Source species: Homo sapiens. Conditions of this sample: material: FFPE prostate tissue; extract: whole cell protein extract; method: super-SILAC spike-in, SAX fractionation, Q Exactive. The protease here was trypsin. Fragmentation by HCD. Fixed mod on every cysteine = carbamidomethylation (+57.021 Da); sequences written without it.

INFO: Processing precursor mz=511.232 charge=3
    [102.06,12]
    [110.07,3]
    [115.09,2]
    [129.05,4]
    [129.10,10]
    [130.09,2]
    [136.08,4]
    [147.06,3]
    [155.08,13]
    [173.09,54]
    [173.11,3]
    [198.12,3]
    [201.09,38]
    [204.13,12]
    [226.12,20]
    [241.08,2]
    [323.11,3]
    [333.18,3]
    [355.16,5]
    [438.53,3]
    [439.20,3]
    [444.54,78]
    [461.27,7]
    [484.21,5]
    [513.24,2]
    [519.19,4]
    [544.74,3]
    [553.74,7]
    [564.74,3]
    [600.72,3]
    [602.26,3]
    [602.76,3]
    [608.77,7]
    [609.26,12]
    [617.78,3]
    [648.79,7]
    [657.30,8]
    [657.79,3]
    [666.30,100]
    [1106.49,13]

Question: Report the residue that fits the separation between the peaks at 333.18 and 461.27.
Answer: Here the gap is 128.09, a match for lysine (K) with its residue mass of 128.09.

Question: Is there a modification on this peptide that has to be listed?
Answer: Nope.

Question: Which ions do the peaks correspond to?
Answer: 102.06 is imm. E | 129.10 is y1-H2O | 130.09 is y1-NH3 | 173.09 is a2 | 198.12 is int PQ-CO | 201.09 is b2 | 204.13 is y2 | 226.12 is int PQ | 333.18 is y3 | 355.16 is int EPQ | 444.54 is y11³⁺ | 461.27 is y4 | 484.21 is int EPQE | 544.74 is y9-H2O²⁺ | 553.74 is y9²⁺ | 608.77 is y10-H2O²⁺ | 609.26 is y10-NH3²⁺ | 617.78 is y10²⁺ | 657.30 is y11-H2O²⁺ | 657.79 is y11-NH3²⁺ | 666.30 is y11²⁺ | 1106.49 is y9

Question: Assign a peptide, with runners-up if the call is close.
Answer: AEPQEEEEEKEGK (confidence 0.99)